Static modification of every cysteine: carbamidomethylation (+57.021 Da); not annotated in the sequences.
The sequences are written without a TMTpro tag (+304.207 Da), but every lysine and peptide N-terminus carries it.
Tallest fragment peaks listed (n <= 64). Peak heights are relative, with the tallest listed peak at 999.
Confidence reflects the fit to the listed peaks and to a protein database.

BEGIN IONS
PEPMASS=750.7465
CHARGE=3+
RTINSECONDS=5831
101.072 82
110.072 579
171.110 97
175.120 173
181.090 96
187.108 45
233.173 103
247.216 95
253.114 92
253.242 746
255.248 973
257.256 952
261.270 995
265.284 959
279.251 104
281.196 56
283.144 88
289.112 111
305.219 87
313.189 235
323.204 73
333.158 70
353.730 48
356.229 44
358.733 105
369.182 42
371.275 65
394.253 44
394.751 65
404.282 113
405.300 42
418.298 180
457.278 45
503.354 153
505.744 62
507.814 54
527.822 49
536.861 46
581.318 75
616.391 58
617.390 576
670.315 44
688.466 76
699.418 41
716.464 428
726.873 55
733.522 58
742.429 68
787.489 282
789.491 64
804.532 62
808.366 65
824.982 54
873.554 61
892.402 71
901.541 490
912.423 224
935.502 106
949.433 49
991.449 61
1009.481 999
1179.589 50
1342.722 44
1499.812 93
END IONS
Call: VVNVANLGAVPSGQDNVHR (prob. 0.99)
Error: -1.1 ppm
Bond coverage: 10 of 18
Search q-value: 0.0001
Protein match: AP-3 complex subunit beta (Ap3b1, G3H316)
Protein positions: 1023-1041
Organism: Cricetulus griseus
Residues whose order the peaks leave open: L7-G8, A9-V10, S12-H18
Assigned peaks: imm Q (101.072), imm H (110.072), y1+ (175.120), VNV internal (313.189), b1+ (404.282), b2+ (503.354), b3+ (617.390), a4+ (688.466), b4+ (716.464), b5+ (787.489), y7-NH3+ (808.366), b6+ (901.541), y8+ (912.423), y9+ (1009.481), y11+ (1179.589)

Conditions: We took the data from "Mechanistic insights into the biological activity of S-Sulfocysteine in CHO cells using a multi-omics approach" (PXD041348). The sample was prepared from Cricetulus griseus. Sample conditions: run type: fraction series; strain: CHO-K1 GS; material: cells; extract: tryptic peptides, high pH reversed-phase fraction; fraction: fraction 3. Proteins were cut into peptides with trypsin. Instrument used: timsTOF Pro.